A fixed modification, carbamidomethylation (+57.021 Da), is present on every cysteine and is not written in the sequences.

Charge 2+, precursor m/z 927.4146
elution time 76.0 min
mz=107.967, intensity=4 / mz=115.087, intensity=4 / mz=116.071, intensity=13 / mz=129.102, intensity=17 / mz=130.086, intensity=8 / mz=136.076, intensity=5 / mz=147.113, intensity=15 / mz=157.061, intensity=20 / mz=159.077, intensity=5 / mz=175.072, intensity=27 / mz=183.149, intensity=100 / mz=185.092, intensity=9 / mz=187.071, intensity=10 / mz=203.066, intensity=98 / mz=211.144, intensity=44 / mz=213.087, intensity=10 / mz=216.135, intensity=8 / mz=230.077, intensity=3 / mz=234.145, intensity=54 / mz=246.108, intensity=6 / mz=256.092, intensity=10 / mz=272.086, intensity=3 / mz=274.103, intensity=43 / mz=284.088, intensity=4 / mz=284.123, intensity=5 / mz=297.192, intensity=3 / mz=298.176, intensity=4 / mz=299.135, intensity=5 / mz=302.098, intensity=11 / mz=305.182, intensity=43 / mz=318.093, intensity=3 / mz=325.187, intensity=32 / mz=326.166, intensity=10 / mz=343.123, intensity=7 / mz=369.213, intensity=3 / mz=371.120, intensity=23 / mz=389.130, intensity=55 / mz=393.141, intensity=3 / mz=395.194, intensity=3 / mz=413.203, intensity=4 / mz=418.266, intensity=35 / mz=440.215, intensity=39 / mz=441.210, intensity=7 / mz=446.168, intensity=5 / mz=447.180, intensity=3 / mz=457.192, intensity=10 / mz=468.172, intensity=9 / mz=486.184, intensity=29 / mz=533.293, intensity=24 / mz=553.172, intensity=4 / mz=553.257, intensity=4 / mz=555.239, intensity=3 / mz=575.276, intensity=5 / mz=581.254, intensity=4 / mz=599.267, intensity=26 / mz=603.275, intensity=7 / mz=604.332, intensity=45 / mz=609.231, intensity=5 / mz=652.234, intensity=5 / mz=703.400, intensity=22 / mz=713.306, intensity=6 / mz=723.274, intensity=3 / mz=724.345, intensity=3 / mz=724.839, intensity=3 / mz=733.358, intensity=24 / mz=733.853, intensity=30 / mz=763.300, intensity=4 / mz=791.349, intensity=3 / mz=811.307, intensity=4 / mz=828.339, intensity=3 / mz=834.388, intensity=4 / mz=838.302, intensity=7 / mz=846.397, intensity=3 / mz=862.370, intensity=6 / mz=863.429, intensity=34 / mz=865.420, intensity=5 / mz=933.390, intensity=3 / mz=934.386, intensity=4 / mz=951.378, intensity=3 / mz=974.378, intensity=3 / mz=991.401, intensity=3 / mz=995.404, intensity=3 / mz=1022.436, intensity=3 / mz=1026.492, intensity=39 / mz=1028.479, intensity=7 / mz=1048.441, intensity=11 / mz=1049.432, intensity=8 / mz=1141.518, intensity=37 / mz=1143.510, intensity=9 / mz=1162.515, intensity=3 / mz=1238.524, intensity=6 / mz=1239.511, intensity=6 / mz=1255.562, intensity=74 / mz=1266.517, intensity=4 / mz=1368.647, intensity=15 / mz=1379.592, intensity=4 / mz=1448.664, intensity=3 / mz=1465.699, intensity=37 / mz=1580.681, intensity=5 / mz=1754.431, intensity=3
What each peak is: 147.11 -> y_1, 234.15 -> y_2, 305.18 -> y_3, 418.27 -> y_4, 533.29 -> y_5, 604.33 -> y_6, 703.40 -> y_7, 863.43 -> y_8, 1026.49 -> y_9, 1141.52 -> y_10, 1255.56 -> y_11, 1368.65 -> y_12, 1465.70 -> y_13, 733.36 -> y_13(2+), 203.07 -> b_2, 274.10 -> b_3, 389.13 -> b_4, 486.18 -> b_5, 599.27 -> b_6, 713.31 -> b_7, 828.34 -> b_8, 991.40 -> b_9, 129.10 -> y_1-H2O, 130.09 -> y_1-NH3, 216.14 -> y_2-H2O, 846.40 -> y_8-NH3, 1448.66 -> y_13-NH3, 724.35 -> y_13-H2O(2+), 724.84 -> y_13-NH3(2+), 256.09 -> b_3-H2O, 371.12 -> b_4-H2O, 468.17 -> b_5-H2O, 581.25 -> b_6-H2O, 811.31 -> b_8-NH3, 974.38 -> b_9-NH3, 175.07 -> a_2, 246.11 -> a_3, 159.08 -> internal-AS, 183.15 -> internal-PI-CO, 185.09 -> internal-DP-CO, 187.07 -> internal-DA, 211.14 -> internal-PI, 213.09 -> internal-DP, 230.08 -> internal-ND, 284.12 -> internal-ADP, 302.10 -> internal-DAD, 325.19 -> internal-PIN, 393.14 -> internal-NDY, 440.22 -> internal-DPIN, 446.17 -> internal-CVAD, 553.17 -> internal-NDYC, 603.28 -> internal-PINDY, 136.08 -> Y immonium, 733.85 -> y_13(2+) M+1
Interpretation: SDADPINDYCVADLASK [almost certain]
PTMs: only the fixed ones
Monoisotopic mass: 1852.8149 Da
Precursor error: -0.1 ppm
Share of listed intensity explained: 83%
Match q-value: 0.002
Order taken from the database: S1-D2

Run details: Species in the dataset: Physcomitrium patens and Arabidopsis thaliana. Digestion protease: trypsin. Analysis was carried out on Q Exactive.